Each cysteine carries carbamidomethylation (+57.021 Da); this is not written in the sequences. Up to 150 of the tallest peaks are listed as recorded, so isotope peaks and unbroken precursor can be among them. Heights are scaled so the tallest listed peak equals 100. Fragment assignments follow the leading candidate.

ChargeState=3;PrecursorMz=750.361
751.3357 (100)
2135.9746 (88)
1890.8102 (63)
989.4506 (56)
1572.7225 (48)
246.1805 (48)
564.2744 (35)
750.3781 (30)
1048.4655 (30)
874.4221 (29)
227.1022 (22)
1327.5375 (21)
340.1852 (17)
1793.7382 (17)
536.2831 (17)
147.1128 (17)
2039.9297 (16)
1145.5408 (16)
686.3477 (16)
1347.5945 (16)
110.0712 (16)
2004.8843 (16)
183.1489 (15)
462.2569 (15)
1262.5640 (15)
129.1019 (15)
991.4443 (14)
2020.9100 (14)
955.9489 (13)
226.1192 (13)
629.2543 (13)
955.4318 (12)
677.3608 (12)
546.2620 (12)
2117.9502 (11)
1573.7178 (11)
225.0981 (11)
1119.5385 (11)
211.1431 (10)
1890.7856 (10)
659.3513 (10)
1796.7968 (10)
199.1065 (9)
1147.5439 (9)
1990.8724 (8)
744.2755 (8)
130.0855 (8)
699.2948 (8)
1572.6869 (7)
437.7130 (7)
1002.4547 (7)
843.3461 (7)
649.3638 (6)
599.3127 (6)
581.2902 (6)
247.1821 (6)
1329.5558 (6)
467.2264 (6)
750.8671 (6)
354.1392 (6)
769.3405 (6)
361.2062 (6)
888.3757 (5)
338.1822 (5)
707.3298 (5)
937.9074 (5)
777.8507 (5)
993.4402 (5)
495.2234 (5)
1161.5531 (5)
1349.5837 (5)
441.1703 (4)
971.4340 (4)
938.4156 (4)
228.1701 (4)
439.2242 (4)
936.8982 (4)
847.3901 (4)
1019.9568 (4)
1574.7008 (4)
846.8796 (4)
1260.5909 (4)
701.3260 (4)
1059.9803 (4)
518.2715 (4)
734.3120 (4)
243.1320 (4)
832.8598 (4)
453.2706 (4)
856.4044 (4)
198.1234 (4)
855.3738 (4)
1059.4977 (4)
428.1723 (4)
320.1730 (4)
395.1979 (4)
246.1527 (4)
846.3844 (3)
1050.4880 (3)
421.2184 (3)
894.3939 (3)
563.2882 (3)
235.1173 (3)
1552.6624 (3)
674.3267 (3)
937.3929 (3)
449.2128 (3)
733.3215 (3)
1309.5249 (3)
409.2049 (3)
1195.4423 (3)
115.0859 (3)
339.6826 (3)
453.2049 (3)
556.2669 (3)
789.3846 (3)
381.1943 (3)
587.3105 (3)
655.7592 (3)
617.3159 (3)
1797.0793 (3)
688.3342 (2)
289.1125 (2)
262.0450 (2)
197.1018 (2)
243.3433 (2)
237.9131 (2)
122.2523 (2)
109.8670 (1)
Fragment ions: 147.1128 y1, 246.1805 y2, 361.2062 y3, 462.2569 y4, 599.3127 y5, 686.3477 y6, 874.4221 y8, 437.7130 y8++, 989.4506 y9, 495.2234 y9++, 1145.5408 y11, 1347.5945 y13, 1572.7225 y15, 855.3738 y16++, 1796.7968 y17, 955.4318 y18++, 1019.9568 y19++, 2135.9746 y20, 211.1431 b2, 340.1852 b3, 453.2706 b4, 677.3608 b6, 1161.5531 b11, 688.3342 b13++, 894.3939 b17++, 1002.4547 b19++, 129.1019 y1-H2O, 130.0855 y1-NH3, 228.1701 y2-H2O, 856.4044 y8-H2O, 971.4340 y9-H2O, 564.2744 y11-H2O++, 777.8507 y15-H2O++, 846.3844 y16-H2O++, 846.8796 y16-NH3++, 2020.9100 y19-H2O, 2117.9502 y20-H2O, 1059.4977 y20-H2O++, 1059.9803 y20-NH3++, 659.3513 b6-H2O, 993.4402 b19-H2O++, 183.1489 a2, 649.3638 a6, 197.1018 internal-SH-CO, 198.1234 internal-PQ-CO, 199.1065 internal-PE-CO, 225.0981 internal-SH, 226.1192 internal-PQ, 227.1022 internal-PE, 235.1173 internal-HP, 243.1320 internal-EL, 320.1730 internal-LSH-H2O, 338.1822 internal-LSH, 354.1392 internal-HTD, 441.1703 internal-SHTD, 453.2049 internal-HTDV, 467.2264 internal-ELSH, 110.0712 immonium H, 247.1821 y2 13C, 1573.7178 y15 13C
Candidates, best first: {"LPELSHPQSDGVDSTSHTDVK": 0.99}
Theoretical neutral mass: 2248.0608 Da; Bonds covered: 17 of 20; Stretches of unproven order: P7-Q8, S9-D10, S14-T15

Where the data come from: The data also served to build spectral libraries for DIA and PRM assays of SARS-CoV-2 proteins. The peptides come from proteins digested with trypsin. Measurements were performed with Orbitrap Fusion Lumos as the instrument.